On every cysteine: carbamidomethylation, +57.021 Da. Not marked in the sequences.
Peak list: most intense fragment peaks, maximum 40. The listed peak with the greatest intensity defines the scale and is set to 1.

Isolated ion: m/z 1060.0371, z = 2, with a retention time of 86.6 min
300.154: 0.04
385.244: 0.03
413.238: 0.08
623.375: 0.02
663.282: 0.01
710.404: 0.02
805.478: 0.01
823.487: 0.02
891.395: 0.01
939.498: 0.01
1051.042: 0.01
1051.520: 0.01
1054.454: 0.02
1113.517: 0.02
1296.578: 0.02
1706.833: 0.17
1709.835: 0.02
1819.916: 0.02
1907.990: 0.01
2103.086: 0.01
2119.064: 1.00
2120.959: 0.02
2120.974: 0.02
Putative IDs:
#1 IGEIPISIELYEVEEEEK - 90%
Modified residues: none; Elemental formula: C95H151N19O35; Precursor mass error: -1.1 ppm; Neutral mass: 2118.060 Da; Residues the ladder does not order: I1-E3, P5-I6, E9-L10, E12-V13, E14-K18
Identified fragments:
300.154: 0.04 b3
385.244: 0.03 a4
413.238: 0.08 b4
623.375: 0.02 b6
663.282: 0.01 y5
710.404: 0.02 b7
805.478: 0.01 b8-H2O
823.487: 0.02 b8
891.395: 0.01 y7
939.498: 0.01 none
1051.042: 0.01 none
1051.520: 0.01 precursor-NH3^2+
1054.454: 0.02 y8
1113.517: 0.02 none
1296.578: 0.02 y10
1706.833: 0.17 y14
1709.835: 0.02 none
1819.916: 0.02 y15
1907.990: 0.01 none
2103.086: 0.01 none
2119.064: 1.00 precursor
2120.959: 0.02 none
2120.974: 0.02 none

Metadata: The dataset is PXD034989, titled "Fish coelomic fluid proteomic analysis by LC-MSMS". Digest: trypsin. Spectra were acquired on timsTOF Pro.